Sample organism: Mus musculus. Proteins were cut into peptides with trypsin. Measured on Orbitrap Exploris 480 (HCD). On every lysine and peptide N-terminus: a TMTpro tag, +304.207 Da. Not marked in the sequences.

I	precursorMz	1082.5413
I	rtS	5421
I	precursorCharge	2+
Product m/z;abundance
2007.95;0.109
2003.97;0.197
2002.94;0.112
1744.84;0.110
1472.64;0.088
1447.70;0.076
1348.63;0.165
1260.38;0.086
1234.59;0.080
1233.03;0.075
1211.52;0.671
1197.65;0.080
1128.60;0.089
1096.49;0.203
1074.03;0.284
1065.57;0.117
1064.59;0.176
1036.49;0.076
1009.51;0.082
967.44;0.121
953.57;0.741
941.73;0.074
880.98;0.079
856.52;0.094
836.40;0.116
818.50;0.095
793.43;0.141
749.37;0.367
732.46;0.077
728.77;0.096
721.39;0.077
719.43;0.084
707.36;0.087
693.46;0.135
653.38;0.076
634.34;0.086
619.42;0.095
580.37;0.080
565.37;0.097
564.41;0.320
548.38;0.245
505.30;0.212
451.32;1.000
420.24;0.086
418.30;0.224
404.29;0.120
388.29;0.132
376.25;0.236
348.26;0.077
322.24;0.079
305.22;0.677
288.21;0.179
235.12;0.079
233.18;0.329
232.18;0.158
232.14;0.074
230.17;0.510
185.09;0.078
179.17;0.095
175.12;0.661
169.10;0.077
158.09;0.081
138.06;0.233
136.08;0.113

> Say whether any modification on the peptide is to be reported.
Negative.

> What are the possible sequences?
AEEDSMEDPYELK - confident

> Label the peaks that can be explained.
imm. Y 136.08
tag ion 305.22
a1 348.26
b1 376.25
y1 451.32
b2 505.30
y2 564.41
b3 634.34
y3 693.46
b4 749.37
b5 836.40
y4 856.52
y5 953.57
b6 967.44
parent-NH3++ 1074.03
b7 1096.49
y7 1197.65
b8 1211.52